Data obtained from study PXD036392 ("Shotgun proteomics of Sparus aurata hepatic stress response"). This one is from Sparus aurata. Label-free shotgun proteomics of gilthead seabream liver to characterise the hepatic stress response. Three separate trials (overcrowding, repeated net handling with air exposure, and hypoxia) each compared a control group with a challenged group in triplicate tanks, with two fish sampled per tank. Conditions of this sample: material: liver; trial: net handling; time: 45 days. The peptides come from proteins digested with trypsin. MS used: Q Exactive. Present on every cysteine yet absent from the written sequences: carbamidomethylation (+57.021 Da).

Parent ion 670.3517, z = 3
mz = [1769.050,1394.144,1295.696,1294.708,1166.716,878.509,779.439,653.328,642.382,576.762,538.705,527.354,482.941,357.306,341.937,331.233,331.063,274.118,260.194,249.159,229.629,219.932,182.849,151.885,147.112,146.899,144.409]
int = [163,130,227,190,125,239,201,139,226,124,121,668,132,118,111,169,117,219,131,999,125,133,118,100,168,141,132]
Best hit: YLGSFFTDSLVHDPVALK, 90%
Formula: C95H141N21O27; Precursor error: +1.3 ppm; Explained intensity: 55%; Protein: 2-amino-3-carboxymuconate-6-semialdehyde decarboxylase (ACMSD, A0A671VSR5); Precursor neutral mass: 2008.033 Da; Order not shown by the fragments: Y1-F6, T7-L10, P14-V15
Fragment ions: 249.159 -> a2 | 527.354 -> y5 | 878.509 -> y8 | 642.382 -> y6 | 779.439 -> y7 | 1294.708 -> y12 | 331.233 -> y3 | 147.112 -> y1 | 260.194 -> y2